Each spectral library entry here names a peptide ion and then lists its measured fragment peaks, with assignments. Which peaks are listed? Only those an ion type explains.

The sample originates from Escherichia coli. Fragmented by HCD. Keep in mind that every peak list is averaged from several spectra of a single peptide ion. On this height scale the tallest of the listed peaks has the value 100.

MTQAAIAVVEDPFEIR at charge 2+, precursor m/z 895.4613
175.119	23	y1
361.152	18	b3
432.191	14	b4
503.228	26	b5
661.366	100	y5
905.436	27	y7
1004.501	28	y8
1103.570	33	y9
1174.609	56	y10
1287.690	27	y11
How sure: confident

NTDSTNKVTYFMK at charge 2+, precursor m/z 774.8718
120.081	91	F immonium
129.102	84	y1-H2O
130.086	90	y1-NH3
136.076	71	Y immonium
147.113	100	y1
188.103	33	a2
198.087	25	b2-H2O
199.071	19	b2-NH3
216.098	56	b2
265.118	23	int. TY
278.153	58	y2
425.221	41	y3
689.334	32	y5
788.397	22	y6
How sure: confident